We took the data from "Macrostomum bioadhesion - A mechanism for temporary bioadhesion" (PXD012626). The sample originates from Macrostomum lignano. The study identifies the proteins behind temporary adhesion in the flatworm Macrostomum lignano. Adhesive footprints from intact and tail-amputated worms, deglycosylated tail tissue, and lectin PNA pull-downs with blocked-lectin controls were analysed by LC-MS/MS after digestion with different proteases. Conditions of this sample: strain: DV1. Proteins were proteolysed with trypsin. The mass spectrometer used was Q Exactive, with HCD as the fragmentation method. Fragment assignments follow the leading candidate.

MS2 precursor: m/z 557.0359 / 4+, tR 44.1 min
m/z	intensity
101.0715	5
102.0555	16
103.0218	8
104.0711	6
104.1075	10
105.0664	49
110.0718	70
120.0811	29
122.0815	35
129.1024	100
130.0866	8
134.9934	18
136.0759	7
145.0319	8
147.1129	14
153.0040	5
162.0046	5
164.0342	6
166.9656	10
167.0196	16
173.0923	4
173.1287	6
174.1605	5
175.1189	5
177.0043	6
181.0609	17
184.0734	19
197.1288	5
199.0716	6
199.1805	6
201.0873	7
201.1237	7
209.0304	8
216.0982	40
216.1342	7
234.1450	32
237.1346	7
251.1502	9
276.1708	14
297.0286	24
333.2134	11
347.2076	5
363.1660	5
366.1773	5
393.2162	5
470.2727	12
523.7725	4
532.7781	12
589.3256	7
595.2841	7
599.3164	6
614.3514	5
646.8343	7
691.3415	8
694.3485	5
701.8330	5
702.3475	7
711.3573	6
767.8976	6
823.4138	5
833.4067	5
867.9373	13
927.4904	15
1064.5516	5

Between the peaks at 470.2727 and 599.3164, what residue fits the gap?
The separation is 129.0437, consistent with glutamate (E) at residue mass 129.0426.

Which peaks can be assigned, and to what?
147.1129  y1
234.1450  y2
333.2134  y3
470.2727  y4
599.3164  y5
927.4904  y8
1064.5516  y9
532.7781  y9^2
589.3256  y10^2
393.2162  y10^3
646.8343  y11^2
711.3573  y12^2
767.8976  y13^2
867.9373  y15^2
216.0982  b2
363.1660  b3
691.3415  b6
129.1024  y1-H2O
130.0866  y1-NH3
216.1342  y2-H2O
523.7725  y9-H2O^2
702.3475  y12-H2O^2
823.4138  y14-H2O^2
199.0716  b2-NH3
173.0923  internal AE-CO
201.0873  internal AE
237.1346  internal HV
251.1502  internal LH
276.1708  internal FK
347.2076  internal FKA
366.1773  internal DLH
101.0715  imm Q
102.0555  imm E
110.0718  imm H
120.0811  imm F

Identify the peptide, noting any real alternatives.
SQFKAELEDLHSQLEHVSK - 99%